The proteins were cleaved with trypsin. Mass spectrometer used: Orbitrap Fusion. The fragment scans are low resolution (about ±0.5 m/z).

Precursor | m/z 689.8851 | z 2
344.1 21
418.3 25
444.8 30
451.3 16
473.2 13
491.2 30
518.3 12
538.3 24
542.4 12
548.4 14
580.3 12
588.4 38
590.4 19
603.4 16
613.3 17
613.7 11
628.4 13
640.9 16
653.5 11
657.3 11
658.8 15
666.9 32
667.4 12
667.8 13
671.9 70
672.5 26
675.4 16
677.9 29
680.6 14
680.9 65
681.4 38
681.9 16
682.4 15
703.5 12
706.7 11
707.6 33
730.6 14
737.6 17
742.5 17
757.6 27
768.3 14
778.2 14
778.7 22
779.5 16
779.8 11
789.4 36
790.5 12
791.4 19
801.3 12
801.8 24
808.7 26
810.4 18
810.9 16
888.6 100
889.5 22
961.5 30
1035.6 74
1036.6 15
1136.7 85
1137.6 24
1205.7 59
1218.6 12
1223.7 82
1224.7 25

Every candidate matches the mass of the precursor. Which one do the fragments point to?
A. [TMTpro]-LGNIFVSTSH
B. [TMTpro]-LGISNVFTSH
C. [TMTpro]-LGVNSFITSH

Option B, [TMTpro]-LGISNVFTSH. b and y ions matched: 7 for A, 13 for B and 6 for C.

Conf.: 99%
Assignments:
344.1	y3
418.3	b1
473.2	y4-H2O
491.2	y4
588.4	b3
590.4	y5
657.3	b4-H2O
675.4	b4
680.9	prec-H2O^2
789.4	b5
790.5	b5 iso1
791.4	y7
888.6	b6
889.5	b6 iso1
961.5	y9
1035.6	b7
1036.6	b7 iso1
1136.7	b8
1137.6	b8 iso1
1205.7	b9-H2O
1223.7	b9
1224.7	b9 iso1